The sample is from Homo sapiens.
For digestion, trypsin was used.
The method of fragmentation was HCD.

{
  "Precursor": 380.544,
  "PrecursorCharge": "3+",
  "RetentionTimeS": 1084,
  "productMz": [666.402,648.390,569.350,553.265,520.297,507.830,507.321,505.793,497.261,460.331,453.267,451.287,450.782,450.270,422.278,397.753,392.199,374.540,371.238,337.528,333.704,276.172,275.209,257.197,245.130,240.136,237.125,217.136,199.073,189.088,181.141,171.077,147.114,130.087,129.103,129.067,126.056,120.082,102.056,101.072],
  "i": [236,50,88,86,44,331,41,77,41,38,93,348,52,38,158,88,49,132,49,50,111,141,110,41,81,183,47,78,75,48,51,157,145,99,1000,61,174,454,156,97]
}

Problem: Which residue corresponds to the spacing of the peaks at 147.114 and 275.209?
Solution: The difference is 128.095, which corresponds to lysine (K), residue mass 128.095.

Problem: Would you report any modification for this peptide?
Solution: No, none.

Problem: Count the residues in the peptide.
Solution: Length: 9 residues.

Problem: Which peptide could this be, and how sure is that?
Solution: ESEKPFFKK
Match probability: 99%

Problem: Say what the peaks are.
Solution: 129.103 is y1-H2O, 120.082 is imm(F), 666.402 is y5, 422.278 is y3, 102.056 is a1, 147.114 is y1, 276.172 is FK internal, 374.540 is p-H2O+++, 333.704 is y5++, 275.209 is y2, 130.087 is y1-NH3, 453.267 is y7-H2O++, 569.350 is y4, 397.753 is y6++, 553.265 is b5-H2O, 245.130 is PF internal, 217.136 is PF-CO internal, 505.793 is y8++, 199.073 is b2-H2O, 337.528 is y8+++, 392.199 is PFF internal, 189.088 is a2, 520.297 is KPFF internal, 497.261 is b8++, 257.197 is y2-H2O